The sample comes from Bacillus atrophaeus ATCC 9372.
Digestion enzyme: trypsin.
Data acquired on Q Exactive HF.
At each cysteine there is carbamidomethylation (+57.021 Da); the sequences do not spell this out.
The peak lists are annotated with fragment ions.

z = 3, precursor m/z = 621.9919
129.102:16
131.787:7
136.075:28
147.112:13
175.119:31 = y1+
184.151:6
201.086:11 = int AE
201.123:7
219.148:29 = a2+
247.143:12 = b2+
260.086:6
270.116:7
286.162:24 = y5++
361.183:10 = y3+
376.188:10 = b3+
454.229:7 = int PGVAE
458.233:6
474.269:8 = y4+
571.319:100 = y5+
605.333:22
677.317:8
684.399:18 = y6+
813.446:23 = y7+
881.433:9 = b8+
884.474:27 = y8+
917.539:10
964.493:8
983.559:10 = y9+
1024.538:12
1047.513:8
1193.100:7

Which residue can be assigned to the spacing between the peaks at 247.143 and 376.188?
Observed 129.045, residue mass 129.043, matched to glutamate (E).

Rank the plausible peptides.
FVEFFGPGVAELPLADR (very high, 99%)

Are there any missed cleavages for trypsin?
Missed cleavages: none.

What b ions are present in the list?
b2, b3 and b8.